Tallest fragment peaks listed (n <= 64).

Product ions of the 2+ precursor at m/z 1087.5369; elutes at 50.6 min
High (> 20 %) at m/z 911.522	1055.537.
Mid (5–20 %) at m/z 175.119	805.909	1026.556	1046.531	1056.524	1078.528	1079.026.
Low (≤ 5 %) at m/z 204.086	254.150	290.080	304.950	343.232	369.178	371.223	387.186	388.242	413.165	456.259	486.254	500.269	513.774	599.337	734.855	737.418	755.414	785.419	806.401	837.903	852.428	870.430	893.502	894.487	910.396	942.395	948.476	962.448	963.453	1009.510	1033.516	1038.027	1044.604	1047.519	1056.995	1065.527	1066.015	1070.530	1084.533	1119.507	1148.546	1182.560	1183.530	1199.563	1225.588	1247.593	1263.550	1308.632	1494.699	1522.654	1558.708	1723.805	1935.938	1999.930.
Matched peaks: 175.119: y1 +R, 388.242: y3 +GR, 911.522: y8, 1026.556: y9 +D, 513.774: y9++, 837.903: y14++, 371.223: b4, 500.269: b5 +E, 599.337: b6 +V, 785.419: b7 +W, 1033.516: b9 +M[+15.9949]T, 1148.546: b10 +D, 1263.550: b11 +D, 1999.930: b18, 893.502: y8-H2O, 894.487: y8-NH3, 1009.510: y9-NH3, 1225.588: y11-NH3, 1558.708: y13-NH3, 805.909: y14-CH4SO++, 254.150: b3-H2O, 1084.533: b10-CH4SO, 1199.563: b11-CH4SO, 343.232: a4, 1055.537: precursor-CH4SO++, 1078.528: precursor-H2O++, 1079.026: precursor-NH3++, 387.186: internal TGVE
Candidates:
  ITGVEVWM[+15.9949]TDDSSHLVGRR, very high, 99%
Calculated monoisotopic mass: 2173.0586 Da; Error: +0.3 ppm; Intensity explained: 72%; Cleavages seen: 9 of 18; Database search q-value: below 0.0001; From protein: Jacalin-type lectin domain-containing protein (DPMN_032081, A0A9D4M163); Protein's organism: Dreissena polymorpha; Neutral mass: 2173.059 Da; Order not fixed by the main ion series: I1-V4, M8-T9, S12-V16, G17-R18

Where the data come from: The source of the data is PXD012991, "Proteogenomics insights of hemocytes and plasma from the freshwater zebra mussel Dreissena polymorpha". Source species: Dreissena polymorpha. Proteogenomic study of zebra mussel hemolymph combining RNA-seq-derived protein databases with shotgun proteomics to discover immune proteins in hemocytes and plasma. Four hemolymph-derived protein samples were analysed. The enzyme used for digestion was trypsin. The instrument in this experiment was Q Exactive.